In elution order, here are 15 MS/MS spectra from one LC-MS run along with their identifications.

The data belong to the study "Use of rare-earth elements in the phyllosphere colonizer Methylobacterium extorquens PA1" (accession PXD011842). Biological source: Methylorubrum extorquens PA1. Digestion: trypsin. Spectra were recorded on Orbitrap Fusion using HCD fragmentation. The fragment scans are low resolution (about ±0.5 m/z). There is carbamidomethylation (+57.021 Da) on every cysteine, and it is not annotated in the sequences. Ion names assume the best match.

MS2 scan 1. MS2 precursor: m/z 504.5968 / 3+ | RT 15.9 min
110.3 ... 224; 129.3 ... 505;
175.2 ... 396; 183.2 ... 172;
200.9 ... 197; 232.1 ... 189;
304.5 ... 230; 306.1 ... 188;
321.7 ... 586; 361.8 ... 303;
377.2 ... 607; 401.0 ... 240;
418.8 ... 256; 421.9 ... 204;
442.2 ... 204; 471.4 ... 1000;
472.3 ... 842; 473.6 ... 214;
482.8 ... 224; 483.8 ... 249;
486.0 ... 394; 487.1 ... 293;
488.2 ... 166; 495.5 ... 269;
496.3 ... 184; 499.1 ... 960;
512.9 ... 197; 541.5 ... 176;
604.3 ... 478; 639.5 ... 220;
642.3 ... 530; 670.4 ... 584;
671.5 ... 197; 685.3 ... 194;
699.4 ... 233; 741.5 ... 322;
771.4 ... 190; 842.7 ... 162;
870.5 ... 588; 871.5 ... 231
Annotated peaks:
175.2 y1
306.1 y2
377.2 y3
642.3 y5
321.7 y5 2+
771.4 y6
421.9 y7 2+
486.0 y8 2+
442.2 b4
541.5 b5
670.4 b6
741.5 b7
870.5 b8
604.3 b11 2+
495.5 b9-H2O 2+
129.3 a1
110.3 Imm-H
671.5 b6 iso1
871.5 b8 iso1
Sequence: RIATVEAEHQAMR [99%]

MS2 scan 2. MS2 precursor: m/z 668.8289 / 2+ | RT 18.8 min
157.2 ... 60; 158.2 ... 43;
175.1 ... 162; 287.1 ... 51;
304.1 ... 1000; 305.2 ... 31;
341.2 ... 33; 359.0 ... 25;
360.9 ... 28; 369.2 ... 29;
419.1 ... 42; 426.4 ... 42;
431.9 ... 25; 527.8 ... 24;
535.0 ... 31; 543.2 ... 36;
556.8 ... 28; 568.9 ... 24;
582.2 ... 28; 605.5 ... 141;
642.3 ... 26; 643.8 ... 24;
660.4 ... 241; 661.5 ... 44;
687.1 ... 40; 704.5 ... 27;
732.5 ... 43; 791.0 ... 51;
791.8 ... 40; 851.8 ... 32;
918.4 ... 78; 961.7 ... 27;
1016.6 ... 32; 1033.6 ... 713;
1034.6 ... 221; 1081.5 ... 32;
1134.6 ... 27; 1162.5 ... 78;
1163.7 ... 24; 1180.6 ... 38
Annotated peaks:
175.1 y1
304.1 y2
419.1 y3
1081.5 y9
1180.6 y10
369.2 b3
732.5 b6
918.4 b8
1033.6 b9
157.2 y1-H2O
287.1 y2-NH3
1016.6 b9-NH3
1134.6 a10
1034.6 b9 iso1
Sequence: RVIYAEGEDER [99%]

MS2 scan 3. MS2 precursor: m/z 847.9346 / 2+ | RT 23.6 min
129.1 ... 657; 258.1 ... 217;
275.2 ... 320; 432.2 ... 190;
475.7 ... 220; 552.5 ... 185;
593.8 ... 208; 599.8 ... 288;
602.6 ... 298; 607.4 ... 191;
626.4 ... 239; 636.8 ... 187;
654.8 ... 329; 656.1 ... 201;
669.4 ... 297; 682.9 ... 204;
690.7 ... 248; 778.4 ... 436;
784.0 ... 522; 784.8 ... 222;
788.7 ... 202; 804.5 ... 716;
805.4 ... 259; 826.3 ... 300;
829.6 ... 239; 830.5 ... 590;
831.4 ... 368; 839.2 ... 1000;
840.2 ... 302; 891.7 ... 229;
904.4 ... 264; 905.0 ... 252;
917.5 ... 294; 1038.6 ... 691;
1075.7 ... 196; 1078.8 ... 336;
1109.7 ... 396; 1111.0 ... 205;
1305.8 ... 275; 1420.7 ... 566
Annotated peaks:
275.2 y2
778.4 y7
891.7 y8
1038.6 y9
1109.7 y10
654.8 y12 2+
784.0 y14 2+
258.1 b2
804.5 b7
917.5 b8
1075.7 b10
1305.8 b12
1420.7 b13
129.1 y1-H2O
839.2 precursor-H2O 2+
805.4 b7 iso1
Sequence: KEEAQAFLGTTEDKK [99%]

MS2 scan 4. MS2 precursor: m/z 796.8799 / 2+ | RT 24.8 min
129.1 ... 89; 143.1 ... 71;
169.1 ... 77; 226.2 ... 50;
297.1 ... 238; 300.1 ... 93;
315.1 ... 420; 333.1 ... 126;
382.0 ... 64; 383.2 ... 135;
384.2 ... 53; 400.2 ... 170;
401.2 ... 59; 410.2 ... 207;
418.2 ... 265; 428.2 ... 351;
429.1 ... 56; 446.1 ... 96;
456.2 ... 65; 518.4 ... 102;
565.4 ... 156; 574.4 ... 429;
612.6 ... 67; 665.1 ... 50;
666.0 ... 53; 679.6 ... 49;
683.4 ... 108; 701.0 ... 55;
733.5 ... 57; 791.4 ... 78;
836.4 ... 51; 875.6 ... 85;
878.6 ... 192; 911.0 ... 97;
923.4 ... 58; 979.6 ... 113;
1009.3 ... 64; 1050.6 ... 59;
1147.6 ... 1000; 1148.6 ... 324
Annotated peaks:
518.4 y6
791.4 y9
878.6 y10
979.6 y11
1050.6 y12
1147.6 y13
574.4 y13 2+
333.1 b4
446.1 b5
565.4 y13-H2O 2+
315.1 b4-H2O
428.2 b5-H2O
418.2 a5
429.1 b5-H2O iso1
1148.6 y13 iso1
Sequence: SGSTIPATSGTDGTAGGR [90%]

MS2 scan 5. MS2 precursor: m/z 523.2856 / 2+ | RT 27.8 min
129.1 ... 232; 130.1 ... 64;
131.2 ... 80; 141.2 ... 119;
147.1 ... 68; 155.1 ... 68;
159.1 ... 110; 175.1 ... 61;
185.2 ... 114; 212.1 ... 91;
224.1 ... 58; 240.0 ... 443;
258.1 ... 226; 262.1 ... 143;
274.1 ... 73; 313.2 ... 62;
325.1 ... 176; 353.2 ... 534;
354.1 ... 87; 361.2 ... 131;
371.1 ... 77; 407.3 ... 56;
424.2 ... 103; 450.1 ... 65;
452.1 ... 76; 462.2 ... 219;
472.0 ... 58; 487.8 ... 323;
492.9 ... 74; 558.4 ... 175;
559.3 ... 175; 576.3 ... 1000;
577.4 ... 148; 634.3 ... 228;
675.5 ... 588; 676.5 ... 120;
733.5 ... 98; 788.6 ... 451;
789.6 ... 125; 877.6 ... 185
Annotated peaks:
175.1 y1
262.1 y2
361.2 y3
462.2 y4
576.3 y5
675.5 y6
788.6 y7
258.1 b2
371.1 b3
559.3 y5-NH3
240.0 b2-H2O
353.2 b3-H2O
452.1 b4-H2O
577.4 y5 iso1
676.5 y6 iso1
789.6 y7 iso1
Sequence: EQLVNTVSR [99%]

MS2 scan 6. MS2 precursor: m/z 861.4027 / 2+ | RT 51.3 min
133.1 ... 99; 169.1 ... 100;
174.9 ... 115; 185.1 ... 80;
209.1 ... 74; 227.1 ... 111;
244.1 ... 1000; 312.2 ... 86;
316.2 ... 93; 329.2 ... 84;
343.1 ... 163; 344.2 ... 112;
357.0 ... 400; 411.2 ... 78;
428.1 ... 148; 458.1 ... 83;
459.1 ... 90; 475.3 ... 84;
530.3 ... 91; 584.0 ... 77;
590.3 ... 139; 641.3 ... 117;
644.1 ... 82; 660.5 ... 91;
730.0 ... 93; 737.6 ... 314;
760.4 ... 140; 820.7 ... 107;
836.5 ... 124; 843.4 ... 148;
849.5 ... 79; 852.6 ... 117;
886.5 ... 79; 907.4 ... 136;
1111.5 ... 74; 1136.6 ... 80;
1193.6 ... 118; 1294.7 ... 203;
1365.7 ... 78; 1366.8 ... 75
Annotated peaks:
475.3 y4
590.3 y5
737.6 y6
836.5 y7
907.4 y8
1136.6 y10
1193.6 y11
1294.7 y12
1365.7 y13
244.1 b2
357.0 b3
428.1 b4
886.5 b9
458.1 y4-NH3
227.1 b2-NH3
411.2 b4-NH3
329.2 a3 or y3-H2O
852.6 precursor-H2O 2+
1366.8 y13 iso1
Sequence: DQIATGDNAVFDQEAK [99%]

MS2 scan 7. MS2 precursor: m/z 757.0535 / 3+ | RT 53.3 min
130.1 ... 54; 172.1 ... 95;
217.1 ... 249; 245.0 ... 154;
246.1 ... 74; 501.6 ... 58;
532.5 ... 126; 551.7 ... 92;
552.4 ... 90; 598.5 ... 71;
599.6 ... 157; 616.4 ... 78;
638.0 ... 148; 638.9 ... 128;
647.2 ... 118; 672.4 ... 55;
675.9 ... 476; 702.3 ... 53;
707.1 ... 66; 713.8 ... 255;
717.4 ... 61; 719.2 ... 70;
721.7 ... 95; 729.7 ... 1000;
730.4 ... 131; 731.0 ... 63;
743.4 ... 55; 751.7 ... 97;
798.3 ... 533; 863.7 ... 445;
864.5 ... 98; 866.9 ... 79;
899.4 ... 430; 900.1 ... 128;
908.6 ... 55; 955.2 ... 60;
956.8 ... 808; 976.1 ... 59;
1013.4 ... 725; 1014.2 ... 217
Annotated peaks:
647.2 y6
551.7 y10 2+
616.4 y11 2+
729.7 y13 2+
798.3 y14 2+
532.5 y14 3+
863.7 y15 2+
899.4 y16 2+
599.6 y16 3+
956.8 y17 2+
638.0 y17 3+
1013.4 y18 2+
675.9 y18 3+
713.8 y19 3+
245.0 b2
976.1 b17 2+
217.1 a2
Sequence: MLIDAMHPEETRVVTVQGSR [99%]

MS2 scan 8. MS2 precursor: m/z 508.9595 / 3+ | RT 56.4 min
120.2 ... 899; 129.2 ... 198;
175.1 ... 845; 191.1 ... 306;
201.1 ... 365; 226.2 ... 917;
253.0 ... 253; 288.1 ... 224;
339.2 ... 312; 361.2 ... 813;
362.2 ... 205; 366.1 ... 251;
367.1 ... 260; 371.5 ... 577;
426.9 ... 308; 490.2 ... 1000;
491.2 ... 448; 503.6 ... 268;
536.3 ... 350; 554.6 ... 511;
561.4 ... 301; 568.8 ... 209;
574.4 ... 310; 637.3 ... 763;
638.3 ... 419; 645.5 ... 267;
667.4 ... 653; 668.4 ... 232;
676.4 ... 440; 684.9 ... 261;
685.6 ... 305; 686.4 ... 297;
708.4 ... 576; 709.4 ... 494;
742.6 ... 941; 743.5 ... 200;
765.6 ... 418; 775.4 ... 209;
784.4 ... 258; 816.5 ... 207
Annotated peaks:
574.4 y6
645.5 y7
742.6 y8
361.2 y11 3+
129.2 y1-H2O
743.5 y8 iso1
Sequence: ESDLPKIPAVSGAIK [90%]

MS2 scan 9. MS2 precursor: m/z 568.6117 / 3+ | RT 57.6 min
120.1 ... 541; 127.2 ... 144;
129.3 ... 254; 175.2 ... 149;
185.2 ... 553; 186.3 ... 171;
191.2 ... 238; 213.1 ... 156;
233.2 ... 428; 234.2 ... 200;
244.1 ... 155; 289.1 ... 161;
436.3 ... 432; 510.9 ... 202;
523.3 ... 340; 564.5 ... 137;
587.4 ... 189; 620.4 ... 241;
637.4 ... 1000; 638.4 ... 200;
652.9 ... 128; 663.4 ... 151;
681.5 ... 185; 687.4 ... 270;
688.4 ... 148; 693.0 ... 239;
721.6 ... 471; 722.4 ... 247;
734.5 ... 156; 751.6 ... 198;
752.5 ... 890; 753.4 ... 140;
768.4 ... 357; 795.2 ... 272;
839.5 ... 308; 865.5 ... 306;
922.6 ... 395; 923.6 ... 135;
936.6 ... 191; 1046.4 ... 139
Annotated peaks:
175.2 y1
436.3 y4
523.3 y5
637.4 y6
768.4 y7
839.5 y8
681.5 b6
865.5 b8
936.6 b9
620.4 y6-NH3
663.4 b6-H2O
734.5 b7-H2O
752.5 y14 2+ or b7
120.1 Imm-F
638.4 y6 iso1
Sequence: EAHETLAIAMNSFGGR [99%]

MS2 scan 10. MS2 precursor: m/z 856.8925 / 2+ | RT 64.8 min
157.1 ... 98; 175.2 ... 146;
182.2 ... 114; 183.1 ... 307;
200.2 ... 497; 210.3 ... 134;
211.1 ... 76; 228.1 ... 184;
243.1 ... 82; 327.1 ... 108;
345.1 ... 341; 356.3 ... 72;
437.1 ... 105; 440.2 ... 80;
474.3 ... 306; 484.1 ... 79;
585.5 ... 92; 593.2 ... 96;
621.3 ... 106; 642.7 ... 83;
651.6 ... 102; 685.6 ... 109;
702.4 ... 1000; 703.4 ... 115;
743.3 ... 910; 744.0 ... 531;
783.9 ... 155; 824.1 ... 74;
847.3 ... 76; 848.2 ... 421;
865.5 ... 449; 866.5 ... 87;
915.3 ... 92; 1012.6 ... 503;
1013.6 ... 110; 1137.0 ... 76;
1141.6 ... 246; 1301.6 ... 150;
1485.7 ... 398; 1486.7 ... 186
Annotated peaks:
175.2 y1
345.1 y3
474.3 y4
702.4 y6
865.5 y7
1012.6 y8
1141.6 y9
1301.6 y10
651.6 y10 2+
1485.7 y12
743.3 y12 2+
228.1 b2
157.1 y1-H2O
783.9 y13-H2O 2+
210.3 b2-H2O
200.2 a2
848.2 precursor-H2O 2+
703.4 y6 iso1
866.5 y7 iso1
1013.6 y8 iso1
1486.7 y12 iso1
Sequence: QVPSCEFYPMEAVR [99%]

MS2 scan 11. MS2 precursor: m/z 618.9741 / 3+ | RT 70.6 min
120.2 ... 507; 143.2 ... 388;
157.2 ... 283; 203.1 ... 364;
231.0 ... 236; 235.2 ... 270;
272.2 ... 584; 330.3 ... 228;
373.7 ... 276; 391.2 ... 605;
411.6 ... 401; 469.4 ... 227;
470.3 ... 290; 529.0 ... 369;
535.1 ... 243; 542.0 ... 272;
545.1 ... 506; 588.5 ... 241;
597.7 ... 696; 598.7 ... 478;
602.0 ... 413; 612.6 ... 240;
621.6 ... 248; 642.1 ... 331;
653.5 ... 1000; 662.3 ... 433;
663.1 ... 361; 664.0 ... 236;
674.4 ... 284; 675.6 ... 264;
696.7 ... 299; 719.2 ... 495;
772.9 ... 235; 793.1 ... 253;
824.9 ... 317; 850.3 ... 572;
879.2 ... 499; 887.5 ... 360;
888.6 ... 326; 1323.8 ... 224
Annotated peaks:
674.4 y5
887.5 y7
597.7 y9 2+
1323.8 y10
662.3 y10 2+
719.2 y11 2+
529.0 y12 3+
850.3 y13 2+
157.2 b2
272.2 b3
411.6 b7 2+
542.0 b9 2+
120.2 Imm-F
Sequence: VGDFIECFNVEEIKR [99%]

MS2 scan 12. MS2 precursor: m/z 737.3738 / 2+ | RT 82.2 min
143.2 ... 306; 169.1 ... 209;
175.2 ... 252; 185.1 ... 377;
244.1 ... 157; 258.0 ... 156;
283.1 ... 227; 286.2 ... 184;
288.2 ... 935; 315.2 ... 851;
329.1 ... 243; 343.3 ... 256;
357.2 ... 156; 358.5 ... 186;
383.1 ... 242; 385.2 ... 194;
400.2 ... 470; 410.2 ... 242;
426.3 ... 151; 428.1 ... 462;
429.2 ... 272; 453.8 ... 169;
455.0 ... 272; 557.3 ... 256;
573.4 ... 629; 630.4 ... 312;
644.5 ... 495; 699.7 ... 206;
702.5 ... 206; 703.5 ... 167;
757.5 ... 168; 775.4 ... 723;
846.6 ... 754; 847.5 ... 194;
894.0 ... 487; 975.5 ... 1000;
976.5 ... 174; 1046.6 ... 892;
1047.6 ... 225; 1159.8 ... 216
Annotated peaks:
175.2 y1
288.2 y2
573.4 y5
644.5 y6
775.4 y7
846.6 y8
975.5 y9
1046.6 y10
1159.8 y11
143.2 b2
315.2 b4
428.1 b5
385.2 y3-H2O
757.5 y7-H2O
410.2 b5-H2O
400.2 a5
847.5 y8 iso1
976.5 y9 iso1
1047.6 y10 iso1
Sequence: AAGDLAEAMAGLDLR [99%]

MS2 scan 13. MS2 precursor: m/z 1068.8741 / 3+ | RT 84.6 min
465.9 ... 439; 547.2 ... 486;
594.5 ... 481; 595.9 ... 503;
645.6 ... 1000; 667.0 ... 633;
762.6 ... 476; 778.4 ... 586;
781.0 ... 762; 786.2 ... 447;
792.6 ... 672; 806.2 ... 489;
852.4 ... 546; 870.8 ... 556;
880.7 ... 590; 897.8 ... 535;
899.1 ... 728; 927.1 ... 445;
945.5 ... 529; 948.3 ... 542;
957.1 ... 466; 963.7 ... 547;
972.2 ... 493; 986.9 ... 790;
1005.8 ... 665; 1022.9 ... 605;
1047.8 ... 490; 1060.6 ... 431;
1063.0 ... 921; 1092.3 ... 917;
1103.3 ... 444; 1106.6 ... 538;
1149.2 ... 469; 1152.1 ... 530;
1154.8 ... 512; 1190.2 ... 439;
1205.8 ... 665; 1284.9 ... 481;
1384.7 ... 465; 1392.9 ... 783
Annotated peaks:
986.9 y17 2+
1092.3 y19 2+
1149.2 y20 2+
1205.8 y21 2+
1392.9 y25 2+
972.2 y26 3+
792.6 b14 2+
1063.0 precursor-H2O 3+
Sequence: KYESGMVLNPITIHPDETLADAFEVMKR [90%]

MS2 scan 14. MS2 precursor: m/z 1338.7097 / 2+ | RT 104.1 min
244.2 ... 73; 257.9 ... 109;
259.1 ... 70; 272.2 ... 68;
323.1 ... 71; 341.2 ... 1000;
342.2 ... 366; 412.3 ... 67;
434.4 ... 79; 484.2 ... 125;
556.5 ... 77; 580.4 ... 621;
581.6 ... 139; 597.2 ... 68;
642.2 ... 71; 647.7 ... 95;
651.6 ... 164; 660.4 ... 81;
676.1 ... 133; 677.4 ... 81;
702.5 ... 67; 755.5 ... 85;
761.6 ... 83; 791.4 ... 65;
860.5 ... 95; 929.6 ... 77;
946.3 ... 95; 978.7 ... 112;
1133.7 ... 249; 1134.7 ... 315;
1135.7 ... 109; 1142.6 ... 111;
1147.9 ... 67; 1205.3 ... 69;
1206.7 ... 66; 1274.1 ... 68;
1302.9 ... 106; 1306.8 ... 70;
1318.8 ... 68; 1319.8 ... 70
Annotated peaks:
244.2 y2
341.2 y3
412.3 y4
580.4 y6
651.6 y7
1133.7 y13
1318.8 y15
257.9 b2
860.5 b8
323.1 y3-H2O
761.6 a7
581.6 y6 iso1
1319.8 y15 iso1
Sequence: AWLTGFLAGLDAAAGQPATAAAAPAAPPK [90%]

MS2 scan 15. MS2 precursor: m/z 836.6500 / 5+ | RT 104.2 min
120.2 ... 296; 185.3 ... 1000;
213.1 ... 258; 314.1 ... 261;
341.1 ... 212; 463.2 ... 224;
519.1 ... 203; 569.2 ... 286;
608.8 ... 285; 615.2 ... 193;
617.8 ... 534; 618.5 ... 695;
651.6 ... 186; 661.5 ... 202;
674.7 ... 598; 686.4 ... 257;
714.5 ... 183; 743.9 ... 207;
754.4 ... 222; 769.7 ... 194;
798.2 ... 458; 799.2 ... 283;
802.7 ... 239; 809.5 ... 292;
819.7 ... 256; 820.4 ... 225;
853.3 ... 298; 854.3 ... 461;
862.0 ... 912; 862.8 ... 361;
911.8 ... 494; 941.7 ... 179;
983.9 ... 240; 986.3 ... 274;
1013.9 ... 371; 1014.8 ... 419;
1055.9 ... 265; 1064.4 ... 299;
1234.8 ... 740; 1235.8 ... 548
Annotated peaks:
1234.8 y11
617.8 y11 2+
674.7 y12 2+
754.4 y13 2+
798.2 y14 2+
862.0 y15 2+
911.8 y16 2+
1064.4 y19 2+
213.1 b2
314.1 b3
714.5 b7
809.5 b8-H2O
185.3 a2
686.4 a7
120.2 Imm-F
1235.8 y11 iso1
Sequence: VITAEEAIALIRENDVLTTTGFVQSCIPEALHAALEKR [90%]